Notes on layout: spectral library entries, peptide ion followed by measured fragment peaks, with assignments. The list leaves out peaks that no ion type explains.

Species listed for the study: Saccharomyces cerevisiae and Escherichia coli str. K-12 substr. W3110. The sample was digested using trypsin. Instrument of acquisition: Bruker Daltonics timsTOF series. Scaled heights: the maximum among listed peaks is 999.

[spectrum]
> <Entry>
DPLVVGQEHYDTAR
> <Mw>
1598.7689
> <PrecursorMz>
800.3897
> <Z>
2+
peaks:
229.133=11 "y2-NH3"
326.172=104 "b3"
347.202=21 "y3"
397.243=32 "a4"
425.241=181 "b4"
462.233=16 "y4"
524.307=34 "b5"
538.734=11 "y9^2"
588.274=31 "y10^2"
588.776=35 "y10^2 M+1"
745.318=13 "y6-NH3"
762.354=37 "y6"
838.437=27 "b8"
891.391=82 "y7"
975.492=28 "b9"
1019.465=13 "y8"
1076.469=351 "y9"
1158.518=17 "y10-NH3"
1175.539=238 "y10"
1274.609=124 "y11"
1484.756=141 "y13"
1599.772=999 "precursor"
Chance of being right: 99%